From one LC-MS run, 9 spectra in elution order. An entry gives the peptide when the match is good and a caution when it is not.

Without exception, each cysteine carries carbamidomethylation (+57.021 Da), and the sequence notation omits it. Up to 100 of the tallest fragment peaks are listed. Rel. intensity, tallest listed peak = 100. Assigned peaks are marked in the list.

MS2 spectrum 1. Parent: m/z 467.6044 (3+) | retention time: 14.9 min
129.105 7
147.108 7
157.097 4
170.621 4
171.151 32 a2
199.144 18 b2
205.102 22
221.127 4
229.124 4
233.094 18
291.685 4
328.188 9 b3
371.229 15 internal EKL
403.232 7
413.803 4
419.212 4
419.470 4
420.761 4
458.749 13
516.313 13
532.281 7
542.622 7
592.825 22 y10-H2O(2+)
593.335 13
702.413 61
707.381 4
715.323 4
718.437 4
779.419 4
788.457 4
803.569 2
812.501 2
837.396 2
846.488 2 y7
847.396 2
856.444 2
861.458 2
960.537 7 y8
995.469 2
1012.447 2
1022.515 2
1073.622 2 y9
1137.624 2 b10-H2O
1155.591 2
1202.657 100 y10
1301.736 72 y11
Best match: VVELNEKLETVK
Chance of being right: 90%
Modifications: none | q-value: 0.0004

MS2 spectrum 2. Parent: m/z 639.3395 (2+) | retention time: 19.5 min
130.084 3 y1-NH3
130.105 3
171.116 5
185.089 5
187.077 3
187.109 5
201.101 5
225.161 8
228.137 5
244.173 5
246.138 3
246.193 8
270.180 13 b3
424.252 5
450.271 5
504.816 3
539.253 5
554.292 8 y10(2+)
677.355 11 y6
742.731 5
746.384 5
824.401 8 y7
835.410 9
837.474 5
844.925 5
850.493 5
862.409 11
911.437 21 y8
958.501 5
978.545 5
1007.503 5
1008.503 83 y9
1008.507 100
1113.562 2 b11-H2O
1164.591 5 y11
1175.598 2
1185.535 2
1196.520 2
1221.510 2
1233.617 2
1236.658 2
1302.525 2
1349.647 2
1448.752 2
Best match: IGVPSFSSQEVK
Chance of being right: 99%
Modifications: none | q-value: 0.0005

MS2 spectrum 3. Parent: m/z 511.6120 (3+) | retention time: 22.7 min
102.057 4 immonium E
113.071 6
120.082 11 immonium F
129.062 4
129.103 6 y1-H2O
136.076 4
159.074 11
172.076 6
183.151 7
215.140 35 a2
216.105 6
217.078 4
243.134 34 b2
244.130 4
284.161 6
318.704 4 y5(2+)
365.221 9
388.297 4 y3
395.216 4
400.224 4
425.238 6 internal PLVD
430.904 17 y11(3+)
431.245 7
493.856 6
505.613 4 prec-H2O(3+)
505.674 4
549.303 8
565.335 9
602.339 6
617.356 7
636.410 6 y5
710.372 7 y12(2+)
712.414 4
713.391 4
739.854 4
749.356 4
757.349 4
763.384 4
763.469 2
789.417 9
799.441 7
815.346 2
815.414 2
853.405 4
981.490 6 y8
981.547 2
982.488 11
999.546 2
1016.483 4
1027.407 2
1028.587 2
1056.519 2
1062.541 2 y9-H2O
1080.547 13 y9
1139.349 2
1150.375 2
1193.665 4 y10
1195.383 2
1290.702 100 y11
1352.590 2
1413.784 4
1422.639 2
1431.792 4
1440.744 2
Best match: LEPLVDDDTFLKK
Chance of being right: 99%
Modifications: none | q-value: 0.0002

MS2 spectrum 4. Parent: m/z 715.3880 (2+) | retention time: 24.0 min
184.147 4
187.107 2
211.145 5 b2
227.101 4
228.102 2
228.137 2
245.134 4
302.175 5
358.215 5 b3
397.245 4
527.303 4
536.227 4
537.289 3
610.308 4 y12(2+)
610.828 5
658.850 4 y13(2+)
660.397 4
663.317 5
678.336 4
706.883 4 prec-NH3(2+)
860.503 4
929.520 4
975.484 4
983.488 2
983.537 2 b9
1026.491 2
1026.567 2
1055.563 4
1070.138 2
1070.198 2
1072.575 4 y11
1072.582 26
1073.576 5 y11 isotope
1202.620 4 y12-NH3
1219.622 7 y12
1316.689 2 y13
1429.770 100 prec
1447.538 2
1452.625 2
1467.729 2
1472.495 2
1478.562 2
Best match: LPFPDTAQLAAASK
Chance of being right: 90%
Modifications: none | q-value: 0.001

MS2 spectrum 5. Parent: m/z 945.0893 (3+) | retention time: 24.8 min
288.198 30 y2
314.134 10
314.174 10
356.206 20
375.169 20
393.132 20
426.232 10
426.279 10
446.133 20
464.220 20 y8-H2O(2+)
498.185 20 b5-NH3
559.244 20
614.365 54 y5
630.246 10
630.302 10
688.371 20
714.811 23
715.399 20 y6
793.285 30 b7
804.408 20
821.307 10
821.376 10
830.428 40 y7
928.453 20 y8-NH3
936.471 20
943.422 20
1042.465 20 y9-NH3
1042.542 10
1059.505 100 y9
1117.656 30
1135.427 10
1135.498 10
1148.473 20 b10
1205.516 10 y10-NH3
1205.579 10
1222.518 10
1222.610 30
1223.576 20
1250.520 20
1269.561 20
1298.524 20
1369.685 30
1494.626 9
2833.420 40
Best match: IGDDNYDLNQTTNFYNDDTPQTLR
Chance of being right: 90%
Modifications: none | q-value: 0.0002

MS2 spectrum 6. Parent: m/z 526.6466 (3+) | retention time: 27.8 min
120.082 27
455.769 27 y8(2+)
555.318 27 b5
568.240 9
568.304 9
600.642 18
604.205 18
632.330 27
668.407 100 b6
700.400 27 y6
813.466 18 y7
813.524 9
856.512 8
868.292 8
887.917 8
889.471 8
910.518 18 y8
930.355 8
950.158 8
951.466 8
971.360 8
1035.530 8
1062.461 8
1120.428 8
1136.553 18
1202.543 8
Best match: RTPLSLPLDPDIIK
Chance of being right: 90%
Modifications: none | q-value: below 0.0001

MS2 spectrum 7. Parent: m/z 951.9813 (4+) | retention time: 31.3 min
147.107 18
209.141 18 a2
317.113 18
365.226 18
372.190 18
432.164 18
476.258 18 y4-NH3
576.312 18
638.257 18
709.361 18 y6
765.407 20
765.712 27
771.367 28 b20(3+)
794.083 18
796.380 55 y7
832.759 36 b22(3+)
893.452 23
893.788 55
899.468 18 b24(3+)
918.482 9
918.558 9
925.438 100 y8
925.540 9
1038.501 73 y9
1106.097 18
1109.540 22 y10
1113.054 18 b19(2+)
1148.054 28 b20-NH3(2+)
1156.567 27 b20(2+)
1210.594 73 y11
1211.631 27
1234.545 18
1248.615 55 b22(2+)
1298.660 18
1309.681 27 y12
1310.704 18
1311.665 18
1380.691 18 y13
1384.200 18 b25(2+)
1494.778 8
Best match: HVEELIDRSPSHLHPMAQFSIAVTALESESQFAK
Chance of being right: 90%
Modifications: none | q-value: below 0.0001

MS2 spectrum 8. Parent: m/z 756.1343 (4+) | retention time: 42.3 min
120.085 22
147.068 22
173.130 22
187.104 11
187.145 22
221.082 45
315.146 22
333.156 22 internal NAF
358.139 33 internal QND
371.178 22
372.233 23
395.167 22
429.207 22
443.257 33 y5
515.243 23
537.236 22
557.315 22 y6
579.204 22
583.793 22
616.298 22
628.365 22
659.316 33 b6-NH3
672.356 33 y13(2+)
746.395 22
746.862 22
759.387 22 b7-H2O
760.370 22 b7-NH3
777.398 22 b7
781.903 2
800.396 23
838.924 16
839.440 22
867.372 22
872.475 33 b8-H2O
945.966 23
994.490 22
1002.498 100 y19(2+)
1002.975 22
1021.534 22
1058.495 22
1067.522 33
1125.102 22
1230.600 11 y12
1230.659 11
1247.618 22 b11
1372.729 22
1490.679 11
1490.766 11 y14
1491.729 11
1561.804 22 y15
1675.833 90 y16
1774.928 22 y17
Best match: LMNAFVTIQNDVNAFIDSTKNQNAPAGK
Chance of being right: 80%
Other candidates: LMNAFVTLQNDVNAFIDSTKNQNAPAGK (prob. 10%)
I/L variants: identical fragment masses.

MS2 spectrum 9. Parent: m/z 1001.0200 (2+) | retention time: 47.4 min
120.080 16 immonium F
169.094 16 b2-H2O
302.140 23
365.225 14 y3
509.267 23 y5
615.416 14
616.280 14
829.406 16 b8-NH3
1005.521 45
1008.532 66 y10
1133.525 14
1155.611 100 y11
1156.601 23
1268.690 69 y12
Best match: VSVDFGQIFGDLLTGSFAK
Chance of being right: 90%
Modifications: none | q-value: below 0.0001

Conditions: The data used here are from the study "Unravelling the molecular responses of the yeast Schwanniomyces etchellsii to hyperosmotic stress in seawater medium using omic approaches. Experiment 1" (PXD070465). Sample conditions: organism: Schwanniomyces etchellsii; strain: CECT 11406; material: yeast cells. The enzyme used for digestion was trypsin. Spectra were acquired on TripleTOF 6600+.